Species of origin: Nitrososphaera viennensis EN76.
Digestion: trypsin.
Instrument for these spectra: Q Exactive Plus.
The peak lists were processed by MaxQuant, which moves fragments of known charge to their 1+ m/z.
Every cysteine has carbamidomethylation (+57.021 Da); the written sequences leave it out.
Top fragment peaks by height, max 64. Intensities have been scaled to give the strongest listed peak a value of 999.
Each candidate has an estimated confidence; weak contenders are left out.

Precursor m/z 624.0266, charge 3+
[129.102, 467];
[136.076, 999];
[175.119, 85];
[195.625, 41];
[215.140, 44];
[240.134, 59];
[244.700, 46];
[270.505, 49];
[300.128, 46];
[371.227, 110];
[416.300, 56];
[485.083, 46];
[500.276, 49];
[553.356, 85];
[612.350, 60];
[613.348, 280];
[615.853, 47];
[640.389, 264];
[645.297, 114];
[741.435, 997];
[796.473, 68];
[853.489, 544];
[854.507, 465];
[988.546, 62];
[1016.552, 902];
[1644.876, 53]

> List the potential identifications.
  VLRNELAGYITSHLRK (0.99)

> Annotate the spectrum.
y1-18 129.102 | Imm-Y 136.076 | IT internal 215.140 | y6^2 371.227 | y3 416.300 | b9-17^2 500.276 | y4 553.356 | b5 612.350 | b11^2 615.853 | y5 640.389 | y6 741.435 | b7 796.473 | b8 853.489 | y7 854.507 | b9 1016.552